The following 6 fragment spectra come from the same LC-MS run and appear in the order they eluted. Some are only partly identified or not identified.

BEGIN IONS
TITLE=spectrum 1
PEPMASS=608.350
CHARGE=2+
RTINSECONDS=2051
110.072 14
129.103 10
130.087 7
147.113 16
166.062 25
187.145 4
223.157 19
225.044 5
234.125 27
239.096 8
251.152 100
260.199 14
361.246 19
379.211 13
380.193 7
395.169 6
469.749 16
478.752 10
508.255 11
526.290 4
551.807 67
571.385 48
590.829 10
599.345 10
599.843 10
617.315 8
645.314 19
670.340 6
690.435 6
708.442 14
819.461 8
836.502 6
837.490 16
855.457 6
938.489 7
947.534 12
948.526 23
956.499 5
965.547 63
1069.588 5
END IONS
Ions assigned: 147.113 = y1, 260.199 = y2, 361.246 = y3, 571.385 = y5, 708.442 = y6, 837.490 = y7, 965.547 = y8, 551.807 = y9++, 251.152 = b2, 379.211 = b3, 508.255 = b4, 645.314 = b5, 855.457 = b7, 956.499 = b8, 478.752 = b8++, 1069.588 = b9, 129.103 = y1-H2O, 130.087 = y1-NH3, 690.435 = y6-H2O, 947.534 = y8-H2O, 948.526 = y8-NH3, 938.489 = b8-H2O, 469.749 = b8-H2O++, 526.290 = b9-H2O++, 223.157 = a2, 617.315 = a5, 599.345 = parent-H2O++, 395.169 = internal HQQ[+0.9840], 110.072 = immonium H, 599.843 = parent-H2O++ 13C
Best hit: LHQQ[+0.9840]HPLTLK
Confidence: more likely than not
Not ruled out: LHQ[+0.9840]QHPLTLK (less likely)
Source protein: Protein kinase C zeta type (PRKCZ, Q05513)
Organism: Homo sapiens
Precursor neutral mass: 1214.685 Da

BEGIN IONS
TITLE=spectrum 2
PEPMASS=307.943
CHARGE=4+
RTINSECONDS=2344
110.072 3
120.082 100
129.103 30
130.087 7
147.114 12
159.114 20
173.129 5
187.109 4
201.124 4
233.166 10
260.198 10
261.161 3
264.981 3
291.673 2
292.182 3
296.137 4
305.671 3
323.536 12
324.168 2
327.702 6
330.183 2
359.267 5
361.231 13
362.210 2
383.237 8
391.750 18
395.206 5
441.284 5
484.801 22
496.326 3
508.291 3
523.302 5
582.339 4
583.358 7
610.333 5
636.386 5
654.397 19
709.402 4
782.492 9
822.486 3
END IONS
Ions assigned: 147.114 = y1, 260.198 = y2, 359.267 = y3, 496.326 = y4, 583.358 = y5, 292.182 = y5++, 654.397 = y6, 327.702 = y6++, 782.492 = y7, 391.750 = y7++, 441.284 = y8++, 484.801 = y9++, 323.536 = y9+++, 361.231 = y10+++, 261.161 = b2, 129.103 = y1-H2O, 130.087 = y1-NH3, 636.386 = y6-H2O, 383.237 = y7-NH3++, 330.183 = b3-H2O, 233.166 = a2, 159.114 = internal SV-CO, 173.129 = internal LS-CO, 187.109 = internal SV, 201.124 = internal LS, 296.137 = internal ASH, 324.168 = internal SHV, 395.206 = internal ASHV, 110.072 = immonium H, 120.082 = immonium F
Best hit: FLSVKASHVLK
Confidence: almost certain
Not ruled out: none
Share of listed intensity explained: 91%
Source protein: Protein kinase C zeta type (PRKCZ, Q05513)
Organism: Homo sapiens
Precursor neutral mass: 1227.743 Da
Order not fixed by the main ion series: none

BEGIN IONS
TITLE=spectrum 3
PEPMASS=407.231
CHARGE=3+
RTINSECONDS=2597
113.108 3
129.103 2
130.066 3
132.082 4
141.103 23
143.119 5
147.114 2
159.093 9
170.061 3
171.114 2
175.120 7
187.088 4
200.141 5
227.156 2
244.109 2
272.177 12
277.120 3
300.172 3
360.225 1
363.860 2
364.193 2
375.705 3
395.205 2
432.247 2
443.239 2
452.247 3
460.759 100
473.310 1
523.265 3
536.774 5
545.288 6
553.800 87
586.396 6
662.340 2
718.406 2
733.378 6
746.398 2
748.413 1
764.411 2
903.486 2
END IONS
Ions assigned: 175.120 = y1, 395.205 = y3, 523.265 = y4, 375.705 = y6++, 432.247 = y7++, 460.759 = y8++, 553.800 = y9++, 300.172 = b2, 662.340 = y5-NH3, 733.378 = y6-NH3, 903.486 = y8-NH3, 452.247 = y8-NH3++, 545.288 = y9-NH3++, 272.177 = a2, 143.119 = internal GL-CO, 171.114 = internal GL, 244.109 = internal WG, 159.093 = immonium W
Best hit: IWGLARQGYR
Confidence: almost certain
Not ruled out: none
Share of listed intensity explained: 76%
Source protein: Protein kinase C zeta type (PRKCZ, Q05513)
Organism: Homo sapiens
Precursor neutral mass: 1218.671 Da
Order not fixed by the main ion series: A5-R6, G8-Y9

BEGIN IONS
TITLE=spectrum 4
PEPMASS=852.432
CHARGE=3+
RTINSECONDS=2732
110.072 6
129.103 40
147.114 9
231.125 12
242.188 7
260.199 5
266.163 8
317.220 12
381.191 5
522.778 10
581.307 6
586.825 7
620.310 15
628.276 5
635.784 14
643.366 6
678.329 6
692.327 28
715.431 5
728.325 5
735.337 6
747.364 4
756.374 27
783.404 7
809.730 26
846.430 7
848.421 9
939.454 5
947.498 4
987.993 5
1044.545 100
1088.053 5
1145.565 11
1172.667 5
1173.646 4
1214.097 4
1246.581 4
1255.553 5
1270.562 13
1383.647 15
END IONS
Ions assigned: 147.114 = y1, 260.199 = y2, 317.220 = y3, 620.310 = y6, 735.337 = y7, 848.421 = y8, 947.498 = y9, 1044.545 = y10, 522.778 = y10++, 586.825 = y11++, 643.366 = y12++, 987.993 = y18++, 1088.053 = y20++, 1145.565 = y21++, 1214.097 = y22++, 809.730 = y22+++, 266.163 = b2, 381.191 = b3, 581.307 = b5, 939.454 = b8, 1270.562 = b11, 635.784 = b11++, 1383.647 = b12, 692.327 = b12++, 756.374 = b13++, 129.103 = y1-H2O, 242.188 = y2-H2O, 747.364 = b13-H2O++, 846.430 = parent-H2O+++, 110.072 = immonium H
Best hit: KHDSIKDDSEDLKPVIDGMDGIK
Confidence: almost certain
Not ruled out: none
Share of listed intensity explained: 88%
Source protein: Protein kinase C zeta type (PRKCZ, Q05513)
Organism: Homo sapiens
Precursor neutral mass: 2554.274 Da
Order not fixed by the main ion series: S4-I5, K6-D8, S9-D11, G18-D20

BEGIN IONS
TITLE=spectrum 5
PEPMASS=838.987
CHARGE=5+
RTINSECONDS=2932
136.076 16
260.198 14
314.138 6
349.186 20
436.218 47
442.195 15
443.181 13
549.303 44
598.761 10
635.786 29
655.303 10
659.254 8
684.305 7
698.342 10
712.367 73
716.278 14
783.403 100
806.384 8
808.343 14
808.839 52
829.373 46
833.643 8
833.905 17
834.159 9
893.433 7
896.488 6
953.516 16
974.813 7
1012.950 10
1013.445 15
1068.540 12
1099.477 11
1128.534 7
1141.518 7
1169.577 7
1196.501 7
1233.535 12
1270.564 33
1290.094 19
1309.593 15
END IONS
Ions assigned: 349.186 = y3, 436.218 = y4, 549.303 = y5, 712.367 = y6, 783.403 = y7, 896.488 = y8, 953.516 = y9, 1068.540 = y10, 1169.577 = y11, 806.384 = y15++, 698.342 = b6, 829.373 = b7, 1141.518 = b10, 1270.564 = b11, 635.786 = b11++, 684.305 = b12++, 1233.535 = b22++, 1290.094 = b23++, 314.138 = internal PSE, 442.195 = internal PSQE, 443.181 = internal PSEE, 659.254 = internal PSEETD, 136.076 = immonium Y
Best hit: KHMDSVMPSQEPPVDDKNEDADLPSEETDGIAYISSSR via the M+1 peak
Confidence: more likely than not
Not ruled out: KHMDSVMPSQEPPVDDKN[+0.9840]EDADLPSEETDGIAYISSSR (less likely)
Source protein: Protein kinase C zeta type (PRKCZ, Q05513)
Organism: Homo sapiens
Precursor neutral mass: 4189.899 Da (M+1 peak)

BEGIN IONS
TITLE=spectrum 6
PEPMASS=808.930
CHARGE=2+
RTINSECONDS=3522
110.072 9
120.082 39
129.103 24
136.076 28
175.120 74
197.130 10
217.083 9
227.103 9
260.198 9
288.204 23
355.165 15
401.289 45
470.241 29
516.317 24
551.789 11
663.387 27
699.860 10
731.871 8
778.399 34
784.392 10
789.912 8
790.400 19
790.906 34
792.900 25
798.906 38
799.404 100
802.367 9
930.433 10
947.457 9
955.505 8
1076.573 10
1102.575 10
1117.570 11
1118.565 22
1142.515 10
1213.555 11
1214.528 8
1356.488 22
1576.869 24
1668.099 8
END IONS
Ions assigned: 175.120 = y1, 288.204 = y2, 401.289 = y3, 516.317 = y4, 663.387 = y5, 1076.573 = y9, 120.082 = immonium F
Best hit: [+42.0106]-ISQGLGLQDFDLIR
Confidence: highly likely
Not ruled out: none
Share of listed intensity explained: 29%
Source protein: Protein kinase C zeta type (PRKCZ, Q05513)
Organism: Homo sapiens
Precursor neutral mass: 1615.845 Da
Order not fixed by the main ion series: I1-L5, G6-D9

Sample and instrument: Biological source: Homo sapiens. Digestion: trypsin. The spectra were recorded with HCD fragmentation.